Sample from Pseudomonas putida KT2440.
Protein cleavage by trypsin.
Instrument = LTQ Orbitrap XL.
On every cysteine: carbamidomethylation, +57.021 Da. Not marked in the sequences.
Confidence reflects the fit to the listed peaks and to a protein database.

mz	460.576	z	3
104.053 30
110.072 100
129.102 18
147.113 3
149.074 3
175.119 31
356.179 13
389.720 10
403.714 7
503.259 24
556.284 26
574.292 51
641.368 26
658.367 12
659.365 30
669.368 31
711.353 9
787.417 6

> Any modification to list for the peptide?
No.

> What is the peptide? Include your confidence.
GRVENIHAQAER
Confidence: fairly confident
Alternatives: -

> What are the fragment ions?
H immonium = 110.072; y_1 = 175.119; y_6^2 = 356.179; b_7^2 = 403.714; y_4 = 503.259; b_5 = 556.284; y_5 = 574.292; a_6 = 641.368; b_6 = 669.368; y_6 = 711.353

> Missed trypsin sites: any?
missed=1; after R2.

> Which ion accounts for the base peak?
m/z 110.072 is labelled H immonium, which refers to the immonium ion of histidine.

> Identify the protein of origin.
Methyl-accepting chemotaxis transducer (PP_4888, Q88DD9), residues 602 to 613.